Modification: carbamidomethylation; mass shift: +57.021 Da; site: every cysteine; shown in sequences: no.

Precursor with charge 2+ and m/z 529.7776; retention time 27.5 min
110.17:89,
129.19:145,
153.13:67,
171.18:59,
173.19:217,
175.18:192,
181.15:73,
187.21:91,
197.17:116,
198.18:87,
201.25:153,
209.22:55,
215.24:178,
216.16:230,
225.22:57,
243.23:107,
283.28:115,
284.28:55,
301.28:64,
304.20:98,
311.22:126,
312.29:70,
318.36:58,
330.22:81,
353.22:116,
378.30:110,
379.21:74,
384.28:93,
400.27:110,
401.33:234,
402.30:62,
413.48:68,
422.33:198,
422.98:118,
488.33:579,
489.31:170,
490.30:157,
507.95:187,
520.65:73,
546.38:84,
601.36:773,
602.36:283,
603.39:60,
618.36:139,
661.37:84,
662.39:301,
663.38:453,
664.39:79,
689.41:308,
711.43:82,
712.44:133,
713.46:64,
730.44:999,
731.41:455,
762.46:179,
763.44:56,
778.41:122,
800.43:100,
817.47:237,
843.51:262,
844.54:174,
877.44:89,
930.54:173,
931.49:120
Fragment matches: 175.18 is y1, 304.20 is y2, 401.33 is y3, 488.33 is y4, 601.36 is y5, 730.44 is y6, 843.51 is y7, 422.33 is y7^2, 930.54 is y8, 129.19 is b2, 216.16 is b3, 384.28 is y3-NH3, 712.44 is y6-H2O, 311.22 is b4-H2O, 402.30 is y3 iso1, 489.31 is y4 iso1, 602.36 is y5 iso1, 731.41 is y6 iso1, 844.54 is y7 iso1, 931.49 is y8 iso1
Leading candidate: GASLELSPER [0.99]
PTMs: none
Molecular formula: C44H75N13O17
Bonds covered: 8 of 9
Source protein: Hydroxyproline dehydrogenase (PRODH2, Q9UF12)
Taxon: Homo sapiens
Measured neutral mass: 1057.541 Da
Termini: one end was not made by the enzyme
Order not fixed by the main ion series: G1-A2

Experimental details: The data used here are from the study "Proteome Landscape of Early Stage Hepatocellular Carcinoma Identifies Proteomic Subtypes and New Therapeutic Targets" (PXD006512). The biological source of the sample is Homo sapiens. Digestion of the proteins employed trypsin. Instrument and fragmentation method: Orbitrap Fusion, HCD. The fragment scans are low resolution (about ±0.5 m/z).